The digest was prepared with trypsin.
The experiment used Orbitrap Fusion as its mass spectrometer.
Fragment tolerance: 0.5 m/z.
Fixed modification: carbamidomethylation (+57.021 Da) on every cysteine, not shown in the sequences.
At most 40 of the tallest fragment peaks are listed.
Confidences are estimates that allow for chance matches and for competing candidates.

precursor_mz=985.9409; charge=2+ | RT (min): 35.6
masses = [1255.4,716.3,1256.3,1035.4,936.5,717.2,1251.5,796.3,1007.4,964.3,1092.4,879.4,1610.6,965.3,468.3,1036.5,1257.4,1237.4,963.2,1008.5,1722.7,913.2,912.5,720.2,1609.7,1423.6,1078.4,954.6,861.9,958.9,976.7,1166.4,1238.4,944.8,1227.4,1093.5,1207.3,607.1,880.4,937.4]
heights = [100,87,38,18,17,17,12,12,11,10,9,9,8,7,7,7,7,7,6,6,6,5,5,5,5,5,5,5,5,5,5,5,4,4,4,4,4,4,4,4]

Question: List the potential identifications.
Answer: M[Oxidation]LCDALDEAGYPASVITE
Assignment confidence: high, 99%

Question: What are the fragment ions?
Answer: 607.1 b5; 716.3 y7; 717.2 y7 M+1; 720.2 b6; 879.4 y8; 880.4 y8 M+1; 936.5 y9; 937.4 y9 M+1; 964.3 b8; 965.3 b8 M+1; 1007.4 y10; 1008.5 y10 M+1; 1035.4 b9; 1036.5 b9 M+1; 1092.4 b10; 1093.5 b10 M+1; 1227.4 a11; 1237.4 b11-H2O; 1238.4 b11-H2O M+1; 1251.5 y12; 1255.4 b11; 1256.3 b11 M+1; 1423.6 b13; 1609.7 b15; 1722.7 b16

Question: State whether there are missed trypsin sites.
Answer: No site was missed.